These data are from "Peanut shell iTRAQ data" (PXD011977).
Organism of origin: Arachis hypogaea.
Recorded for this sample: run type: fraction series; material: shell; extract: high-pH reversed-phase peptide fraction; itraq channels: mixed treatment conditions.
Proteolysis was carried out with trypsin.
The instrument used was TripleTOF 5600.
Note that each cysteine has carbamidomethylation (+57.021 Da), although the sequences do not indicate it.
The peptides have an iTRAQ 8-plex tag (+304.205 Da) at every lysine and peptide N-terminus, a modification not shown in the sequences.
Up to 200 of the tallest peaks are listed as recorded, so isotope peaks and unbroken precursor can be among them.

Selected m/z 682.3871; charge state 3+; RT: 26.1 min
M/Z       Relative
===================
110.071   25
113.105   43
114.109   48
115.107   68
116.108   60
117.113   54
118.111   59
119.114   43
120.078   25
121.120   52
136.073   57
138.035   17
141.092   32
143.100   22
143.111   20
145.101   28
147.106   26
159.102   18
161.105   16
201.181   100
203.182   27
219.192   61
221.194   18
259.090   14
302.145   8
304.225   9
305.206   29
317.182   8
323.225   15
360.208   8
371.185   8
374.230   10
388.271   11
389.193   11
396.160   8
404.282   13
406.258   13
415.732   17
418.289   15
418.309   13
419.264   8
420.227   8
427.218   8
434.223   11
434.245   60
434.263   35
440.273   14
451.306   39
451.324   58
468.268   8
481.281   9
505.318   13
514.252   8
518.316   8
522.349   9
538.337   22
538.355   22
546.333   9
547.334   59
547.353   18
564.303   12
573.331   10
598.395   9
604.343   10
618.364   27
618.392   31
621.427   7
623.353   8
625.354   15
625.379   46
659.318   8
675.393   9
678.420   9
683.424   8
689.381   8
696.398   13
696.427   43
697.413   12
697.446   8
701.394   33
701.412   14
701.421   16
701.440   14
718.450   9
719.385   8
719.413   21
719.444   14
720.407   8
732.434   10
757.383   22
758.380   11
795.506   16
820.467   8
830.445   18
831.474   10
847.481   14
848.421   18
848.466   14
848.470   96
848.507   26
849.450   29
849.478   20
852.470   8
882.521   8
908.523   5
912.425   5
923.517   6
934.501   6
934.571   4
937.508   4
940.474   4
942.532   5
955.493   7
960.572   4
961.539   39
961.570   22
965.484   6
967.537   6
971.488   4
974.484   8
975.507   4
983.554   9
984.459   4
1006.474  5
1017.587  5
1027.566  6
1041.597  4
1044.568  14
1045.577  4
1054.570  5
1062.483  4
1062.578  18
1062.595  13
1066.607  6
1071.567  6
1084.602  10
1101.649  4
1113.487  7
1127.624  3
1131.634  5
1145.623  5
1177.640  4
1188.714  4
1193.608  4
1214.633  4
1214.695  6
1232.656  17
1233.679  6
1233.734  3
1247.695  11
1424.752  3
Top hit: EIATEITTSVASSK - 0.99
Modifications: only the fixed ones | Theoretical neutral mass: 2044.1513 Da | Explained intensity: 35% | Cleavages seen: 12 of 13 | Observed mass: 2044.139 Da
Annotated peaks: 113.11 -> reporter | 114.11 -> reporter | 115.11 -> reporter | 116.11 -> reporter | 117.11 -> reporter | 118.11 -> reporter | 119.11 -> reporter | 121.12 -> reporter | 406.26 -> a1 | 434.26 -> b1 | 451.32 -> y1 | 538.36 -> y2 | 547.33 -> b2 | 618.36 -> b3 | 625.38 -> y3 | 678.42 -> y4-H2O | 696.43 -> y4 | 701.41 -> b4-H2O | 719.41 -> b4 | 820.47 -> a5 | 830.45 -> b5-H2O | 848.47 -> b5 | 882.52 -> y6 | 961.54 -> b6 | 983.55 -> y7 | 1044.57 -> b7-H2O | 1045.58 -> b7-H2O isotope | 1062.60 -> b7 | 1066.61 -> y8-H2O | 1084.60 -> y8 | 1145.62 -> b8-H2O | 1232.66 -> b9-H2O